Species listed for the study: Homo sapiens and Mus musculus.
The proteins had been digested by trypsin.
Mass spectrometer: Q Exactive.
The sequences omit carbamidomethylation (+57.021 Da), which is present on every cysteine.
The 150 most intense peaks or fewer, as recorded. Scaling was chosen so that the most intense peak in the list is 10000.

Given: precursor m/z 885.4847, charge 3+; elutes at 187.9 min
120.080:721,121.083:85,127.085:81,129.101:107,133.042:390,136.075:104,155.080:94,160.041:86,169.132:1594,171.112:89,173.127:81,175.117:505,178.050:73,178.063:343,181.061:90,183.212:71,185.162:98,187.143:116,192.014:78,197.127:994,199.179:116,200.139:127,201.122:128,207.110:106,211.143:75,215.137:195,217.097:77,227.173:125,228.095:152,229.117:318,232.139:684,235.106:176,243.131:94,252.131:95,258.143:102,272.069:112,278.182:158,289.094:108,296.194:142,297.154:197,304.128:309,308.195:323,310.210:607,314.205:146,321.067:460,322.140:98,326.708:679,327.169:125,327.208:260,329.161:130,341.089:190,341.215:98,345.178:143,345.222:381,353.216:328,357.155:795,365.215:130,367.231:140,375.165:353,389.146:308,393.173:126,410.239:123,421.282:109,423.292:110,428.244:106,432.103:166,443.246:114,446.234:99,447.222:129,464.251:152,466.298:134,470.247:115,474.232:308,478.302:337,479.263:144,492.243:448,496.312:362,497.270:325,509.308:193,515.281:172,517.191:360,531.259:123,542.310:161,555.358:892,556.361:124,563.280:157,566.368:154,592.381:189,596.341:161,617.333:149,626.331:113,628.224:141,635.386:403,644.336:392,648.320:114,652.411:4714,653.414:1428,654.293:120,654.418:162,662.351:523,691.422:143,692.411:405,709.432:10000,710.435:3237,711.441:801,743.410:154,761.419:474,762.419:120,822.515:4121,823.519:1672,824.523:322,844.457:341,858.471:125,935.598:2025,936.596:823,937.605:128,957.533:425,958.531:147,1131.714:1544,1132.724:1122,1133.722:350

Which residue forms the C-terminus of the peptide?
Arginine (R).

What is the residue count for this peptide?
25 residues long.

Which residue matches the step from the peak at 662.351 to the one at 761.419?
Measured gap 99.068 versus residue mass 99.068: a match to valine (V).

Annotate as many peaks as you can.
175.117: y(1) | 232.139: y(2) | 345.222: y(3) | 555.358: y(5) | 278.182: y(5)++ | 652.411: y(6) | 326.708: y(6)++ | 709.432: y(7) | 822.515: y(8) | 935.598: y(9) | 1131.714: y(11) | 566.368: y(11)++ | 235.106: b(2) | 322.140: b(3) | 393.173: b(4) | 492.243: b(5) | 662.351: b(7) | 761.419: b(8) | 635.386: y(6)-NH3 | 692.411: y(7)-NH3 | 217.097: b(2)-H2O | 304.128: b(3)-H2O | 375.165: b(4)-H2O | 474.232: b(5)-H2O | 531.259: b(6)-H2O | 644.336: b(7)-H2O | 743.410: b(8)-H2O | 844.457: b(9)-H2O | 957.533: b(10)-H2O | 207.110: a(2) | 464.251: a(5) | 127.085: internal-GP-CO | 155.080: internal-GP | 169.132: internal-PV-CO | 171.112: internal-AV | 173.127: internal-VT-CO | 187.143: internal-TI-CO | 197.127: internal-PV | 199.179: internal-LL-CO | 201.122: internal-VT | 211.143: internal-PL | 215.137: internal-TI | 227.173: internal-LL | 229.117: internal-VE | 252.131: internal-GPP | 258.143: internal-SAV | 296.194: internal-LVT-H2O | 308.195: internal-PPL | 310.210: internal-PVL | 314.205: internal-LVT | 321.067: internal-CC | 341.215: internal-AVGL | 357.155: internal-CPV | 365.215: internal-LGPP | 389.146: internal-VEC | 423.292: internal-PVLL | 443.246: internal-TIVE | 478.302: internal-PPLLG | 517.191: internal-CCPV | 120.080: F immonium | 133.042: C(cam) immonium | 121.083: F immonium iso1 | 327.208: y(6)++ iso1 | 556.361: y(5) iso1 | 653.414: y(6) iso1 | 654.418: y(6) iso2 | 710.435: y(7) iso1 | 711.441: y(7) iso2 | 762.419: b(8) iso1 | 823.519: y(8) iso1 | 824.523: y(8) iso2 | 936.596: y(9) iso1 | 937.605: y(9) iso2 | 958.531: b(10)-H2O iso1 | 1132.724: y(11) iso1 | 1133.722: y(11) iso2

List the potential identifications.
FSSAVGLVTIVECCPVLLGPPLLGR
Probability correct: 0.99
Other contenders: nothing close

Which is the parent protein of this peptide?
Monocarboxylate transporter 1 (SLC16A1, P53985, Homo sapiens), residues 387 to 411; number of other genes with the same peptide: 1.

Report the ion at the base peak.
The m/z 709.432 peak is y(7), meaning the last 7 residues (GPPLLGR), charge 1+.

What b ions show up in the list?
b2, b3, b4, b5, b7 and b8.

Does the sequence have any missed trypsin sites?
No missed sites.